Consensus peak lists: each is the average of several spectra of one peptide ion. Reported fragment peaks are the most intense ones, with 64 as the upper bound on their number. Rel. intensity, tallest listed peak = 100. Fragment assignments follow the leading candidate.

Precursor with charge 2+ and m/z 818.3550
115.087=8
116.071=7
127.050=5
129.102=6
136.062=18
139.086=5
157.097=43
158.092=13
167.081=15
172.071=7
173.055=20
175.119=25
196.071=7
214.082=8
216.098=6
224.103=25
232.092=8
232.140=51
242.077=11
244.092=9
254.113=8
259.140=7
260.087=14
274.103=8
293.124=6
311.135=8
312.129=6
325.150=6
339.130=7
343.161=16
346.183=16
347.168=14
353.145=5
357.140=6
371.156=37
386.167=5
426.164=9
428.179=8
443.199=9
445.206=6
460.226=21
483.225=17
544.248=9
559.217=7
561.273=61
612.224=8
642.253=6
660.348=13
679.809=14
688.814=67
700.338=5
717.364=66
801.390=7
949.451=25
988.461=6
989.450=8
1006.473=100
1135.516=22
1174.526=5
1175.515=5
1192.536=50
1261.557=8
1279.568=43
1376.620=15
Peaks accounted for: 175.119 y_1 | 232.140 y_2 | 346.183 y_3 | 460.226 y_4 | 561.273 y_5 | 660.348 y_6 | 717.364 y_7 | 949.451 y_9 | 1006.473 y_10 | 1135.516 y_11 | 1192.536 y_12 | 1279.568 y_13 | 1376.620 y_14 | 688.814 y_14^2 | 173.055 b_2 | 260.087 b_3 | 357.140 b_4 | 158.092 y_1-17 | 443.199 y_4-17 | 544.248 y_5-17 | 700.338 y_7-17 | 801.390 y_8-17 | 988.461 y_10-18 | 989.450 y_10-17 | 1174.526 y_12-18 | 1175.515 y_12-17 | 1261.557 y_13-18 | 679.809 y_14-18^2 | 242.077 b_3-18 | 339.130 b_4-18 | 426.164 b_5-18 | 612.224 b_7-18 | 232.092 a_3 | 129.102 int. GV-28 | 157.097 int. GV | 172.071 int. NG | 216.098 int. TN | 244.092 int. GEG | 274.103 int. SGE | 371.156 int. PSGE | 428.179 int. PSGEG | 559.217 int. PSGEGM
Sequence: N(+0.98)GSPSGEGMTGVTNNGR (0.99)
Chemical formula: C62H102N22O28S; Share of listed intensity explained: 81%; Bond coverage: 14 of 16; Order not shown by the fragments: N1-G2, M9-T10

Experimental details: Origin (species): Escherichia coli. Note that fragmentation was by HCD.